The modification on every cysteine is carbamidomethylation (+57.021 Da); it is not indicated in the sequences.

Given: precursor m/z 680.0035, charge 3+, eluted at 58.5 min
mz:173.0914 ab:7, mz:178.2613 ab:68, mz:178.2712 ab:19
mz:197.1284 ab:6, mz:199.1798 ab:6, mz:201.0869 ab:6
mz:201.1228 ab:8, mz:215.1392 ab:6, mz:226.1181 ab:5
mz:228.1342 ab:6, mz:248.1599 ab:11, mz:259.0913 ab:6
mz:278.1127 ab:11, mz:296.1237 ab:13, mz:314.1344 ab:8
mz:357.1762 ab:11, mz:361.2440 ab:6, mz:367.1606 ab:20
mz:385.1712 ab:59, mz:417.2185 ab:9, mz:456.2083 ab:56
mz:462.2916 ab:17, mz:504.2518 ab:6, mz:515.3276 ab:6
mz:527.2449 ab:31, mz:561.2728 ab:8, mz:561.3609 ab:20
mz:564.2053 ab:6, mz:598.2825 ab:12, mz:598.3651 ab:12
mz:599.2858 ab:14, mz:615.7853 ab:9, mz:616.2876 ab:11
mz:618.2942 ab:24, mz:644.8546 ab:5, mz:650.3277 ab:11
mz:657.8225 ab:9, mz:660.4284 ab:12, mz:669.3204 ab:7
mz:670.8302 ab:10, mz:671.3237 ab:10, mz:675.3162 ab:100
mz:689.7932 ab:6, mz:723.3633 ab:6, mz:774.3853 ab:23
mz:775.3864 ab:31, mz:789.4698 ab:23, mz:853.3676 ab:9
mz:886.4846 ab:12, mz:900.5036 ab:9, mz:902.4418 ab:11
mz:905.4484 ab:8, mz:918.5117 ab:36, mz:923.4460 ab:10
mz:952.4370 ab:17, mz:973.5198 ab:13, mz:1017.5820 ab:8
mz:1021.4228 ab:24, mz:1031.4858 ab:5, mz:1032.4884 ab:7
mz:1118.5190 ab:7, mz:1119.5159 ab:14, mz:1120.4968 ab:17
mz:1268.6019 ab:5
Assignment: AES(ph)PVKEEAVEEVVTITK - 0.95
Modified residues: phosphorylation on S3 | Chemical formula: C85H145N20O35P | Theoretical neutral mass: 2036.9919 Da | Precursor mass error: -1.6 ppm | Matched intensity: 25% | Cleavages seen: 10 of 17 | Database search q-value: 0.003 | Protein: Neurofilament medium polypeptide (NEFM, A0A2I3LY52) | Measured neutral mass: 2036.989 Da | Stretches of unproven order: A1-E2, S3-V5, K6-A9, T17-K18
Interpreted peaks: 918.5117 y8, 1021.4228 b9, 789.4698 y7, 561.3609 y5, 367.1606 b4-H3PO4, 462.2916 y4, 1120.4968 b10, 660.4284 y6, 248.1599 y2, 923.4460 b9-H3PO4, 900.5036 y8-H2O, 1017.5820 y9, 173.0914 a2, 564.2053 b5, 689.7932 b12++, 201.0869 b2, 723.3633 b7-H3PO4, 361.2440 y3

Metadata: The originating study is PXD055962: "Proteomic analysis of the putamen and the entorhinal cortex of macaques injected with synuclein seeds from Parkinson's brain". Recorded for this sample: organism: Papio (baboon). The peptides result from digestion with trypsin. Spectra were acquired by HCD fragmentation; the instrument was Orbitrap Fusion Lumos.